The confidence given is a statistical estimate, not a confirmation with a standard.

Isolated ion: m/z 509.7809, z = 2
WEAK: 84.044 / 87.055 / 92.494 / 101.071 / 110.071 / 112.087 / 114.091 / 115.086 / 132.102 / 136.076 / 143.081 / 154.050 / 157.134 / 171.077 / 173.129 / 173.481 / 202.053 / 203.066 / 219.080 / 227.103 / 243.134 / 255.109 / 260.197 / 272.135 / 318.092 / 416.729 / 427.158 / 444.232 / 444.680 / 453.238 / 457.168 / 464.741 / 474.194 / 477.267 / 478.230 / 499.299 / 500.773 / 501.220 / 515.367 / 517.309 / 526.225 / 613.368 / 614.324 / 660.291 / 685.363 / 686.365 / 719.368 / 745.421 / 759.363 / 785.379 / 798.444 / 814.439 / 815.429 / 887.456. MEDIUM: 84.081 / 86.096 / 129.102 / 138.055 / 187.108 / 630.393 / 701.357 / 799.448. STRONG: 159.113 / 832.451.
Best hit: SVSDDRVKL
Confidence: 99%
Next best: none
Calculated mass: 1017.5455 Da | Mass error: +1.7 ppm | Intensity explained: 63% | Bond coverage: 7 of 8 | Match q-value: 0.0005
Peaks accounted for: {"84.081": "K-NH3 immonium", "86.096": "L/I immonium", "112.087": "R-NH3 immonium", "114.091": "y1-H2O", "132.102": "y1", "159.113": "a2", "187.108": "b2", "203.066": "internal SD", "260.197": "y2", "272.135": "internal DR", "318.092": "internal SDD", "416.729": "y7 2+", "444.232": "b8 2+", "474.194": "internal SDDR", "499.299": "internal DRVK", "500.773": "precursor-H2O 2+", "515.367": "y4", "613.368": "y5-NH3", "630.393": "y5", "660.291": "b6", "745.421": "y6", "759.363": "b7", "814.439": "y7-H2O", "815.429": "y7-NH3", "832.451": "y7", "887.456": "b8"}

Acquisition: Sample organism: Homo sapiens. The study characterises the HLA class I immunopeptidome of an Ewing sarcoma cell line expressing HLA-A*02:01 to find presented epitopes of the tumour-associated antigen LOXHD1. Cells were analysed before and after interferon gamma exposure, and the eluted peptides were fractionated into pools before LC-MS. Experimental condition: run type: fraction series; strain: SK-N-MC expressing HLA-A*02:01; material: cells; health: Ewing sarcoma; treatment: interferon gamma; dose: 100 IU/mL; time: 24 h; extract: HLA class I peptides (bb7.2 immunoprecipitation); fraction: 4. No protease step here; the peptides were measured undigested. Acquisition: HCD on Orbitrap Fusion.